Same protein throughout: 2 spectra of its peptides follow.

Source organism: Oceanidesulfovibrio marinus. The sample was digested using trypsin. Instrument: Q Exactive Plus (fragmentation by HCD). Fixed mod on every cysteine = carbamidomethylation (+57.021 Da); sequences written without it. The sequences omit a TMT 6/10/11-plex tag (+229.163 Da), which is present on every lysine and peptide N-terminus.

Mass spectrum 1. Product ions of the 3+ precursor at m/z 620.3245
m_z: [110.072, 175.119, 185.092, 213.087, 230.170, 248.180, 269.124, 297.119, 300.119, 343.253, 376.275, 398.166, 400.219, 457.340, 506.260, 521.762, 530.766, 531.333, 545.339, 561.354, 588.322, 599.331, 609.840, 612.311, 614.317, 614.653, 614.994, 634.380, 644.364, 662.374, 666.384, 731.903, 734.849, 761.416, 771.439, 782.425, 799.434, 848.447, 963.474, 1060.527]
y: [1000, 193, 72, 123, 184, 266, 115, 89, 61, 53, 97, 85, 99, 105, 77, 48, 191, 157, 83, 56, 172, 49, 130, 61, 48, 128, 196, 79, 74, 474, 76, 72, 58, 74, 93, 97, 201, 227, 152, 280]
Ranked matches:
1. LTSMHPDSSEATVVR (0.99)
Matched peaks: [(110.072, "imm H"), (175.119, "y1"), (185.092, "internal PD-28"), (213.087, "internal PD"), (230.170, "cleaved tag"), (300.119, "internal PDS"), (343.253, "b1"), (400.219, "b5^2"), (506.260, "b7^2"), (521.762, "y10-18^2"), (530.766, "y10^2"), (531.333, "b3"), (545.339, "y5"), (614.317, "parent-18^3"), (614.653, "parent-17^3"), (634.380, "a4"), (644.364, "b4-18"), (662.374, "b4"), (734.849, "b12-18^2"), (761.416, "y7"), (771.439, "a5"), (799.434, "b5"), (848.447, "y8"), (963.474, "y9"), (1060.527, "y10")]

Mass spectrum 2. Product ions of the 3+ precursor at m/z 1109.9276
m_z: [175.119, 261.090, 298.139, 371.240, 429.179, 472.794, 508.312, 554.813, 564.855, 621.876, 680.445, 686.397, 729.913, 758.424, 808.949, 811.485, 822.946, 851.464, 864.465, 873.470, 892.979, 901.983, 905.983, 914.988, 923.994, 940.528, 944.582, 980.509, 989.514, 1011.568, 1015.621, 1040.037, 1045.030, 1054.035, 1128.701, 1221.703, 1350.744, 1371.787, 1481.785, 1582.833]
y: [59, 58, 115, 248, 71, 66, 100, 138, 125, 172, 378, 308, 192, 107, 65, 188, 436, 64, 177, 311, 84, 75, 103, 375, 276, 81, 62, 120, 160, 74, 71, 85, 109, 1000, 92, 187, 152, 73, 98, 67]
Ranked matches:
1. KVEEALNESGETTMEIPAEMPVLPVR (0.99)
Matched peaks: [(175.119, "y1"), (261.090, "internal ME"), (298.139, "internal PAE"), (371.240, "y3"), (429.179, "internal PAEM"), (472.794, "b4^2"), (508.312, "b5^2"), (554.813, "y10^2"), (564.855, "b6^2"), (621.876, "b7^2"), (680.445, "y6"), (686.397, "b8^2"), (729.913, "b9^2"), (758.424, "b10^2"), (811.485, "y7"), (822.946, "b11^2"), (864.465, "b12-18^2"), (873.470, "b12^2"), (914.988, "b13-18^2"), (923.994, "b13^2"), (940.528, "y8"), (944.582, "b4"), (980.509, "b14-18^2"), (989.514, "b14^2"), (1011.568, "y9"), (1015.621, "b5"), (1045.030, "b15-18^2"), (1054.035, "b15^2"), (1128.701, "b6"), (1221.703, "y11"), (1350.744, "y12"), (1371.787, "b8"), (1481.785, "y13"), (1582.833, "y14")]

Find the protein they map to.
Lon protease (lon, A0A6P1ZFG2).

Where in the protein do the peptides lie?
KVEEALNESGETTMEIPAEMPVLPVR (21-46), LTSMHPDSSEATVVR (309-323).

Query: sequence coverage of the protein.
Coverage by residue: 41 of 808 (5%).